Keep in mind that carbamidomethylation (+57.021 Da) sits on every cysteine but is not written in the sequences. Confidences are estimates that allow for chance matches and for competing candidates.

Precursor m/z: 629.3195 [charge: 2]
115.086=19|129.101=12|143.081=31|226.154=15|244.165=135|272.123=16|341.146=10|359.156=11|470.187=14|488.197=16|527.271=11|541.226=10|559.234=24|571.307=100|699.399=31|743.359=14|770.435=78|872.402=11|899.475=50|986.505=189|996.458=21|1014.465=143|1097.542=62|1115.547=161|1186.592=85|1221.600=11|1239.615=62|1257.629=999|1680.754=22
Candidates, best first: {"AAESEAKPTEPK": "99%"}
Mods: none; Chemical formula: C53H88N14O21; Theoretical neutral mass: 1256.6248 Da; Precursor mass error: -0.3 ppm; Matched intensity: 94%; Backbone bonds with an ion: 8 of 11; Neutral mass: 1256.624 Da; Stretches of unproven order: P8-E10, P11-K12
Assigned peaks: [(115.086, "a2"), (129.101, "y1-H2O"), (143.081, "b2"), (226.154, "y2-H2O"), (244.165, "y2"), (272.123, "b3"), (341.146, "b4-H2O"), (359.156, "b4"), (470.187, "b5-H2O"), (488.197, "b5"), (541.226, "b6-H2O"), (559.234, "b6"), (571.307, "y5"), (699.399, "y6"), (770.435, "y7"), (899.475, "y8"), (986.505, "y9"), (996.458, "b10-H2O"), (1014.465, "b10"), (1097.542, "y10-H2O"), (1115.547, "y10"), (1186.592, "y11"), (1257.629, "precursor")]

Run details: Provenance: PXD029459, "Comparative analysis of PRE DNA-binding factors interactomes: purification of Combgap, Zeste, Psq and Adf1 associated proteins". Species: Drosophila melanogaster. Recorded for this sample: strain: S2 cells; material: nuclear extract; extract: immunoprecipitation eluate. The protein sample was treated with trypsin for digestion. For these measurements the instrument was Orbitrap Fusion Lumos.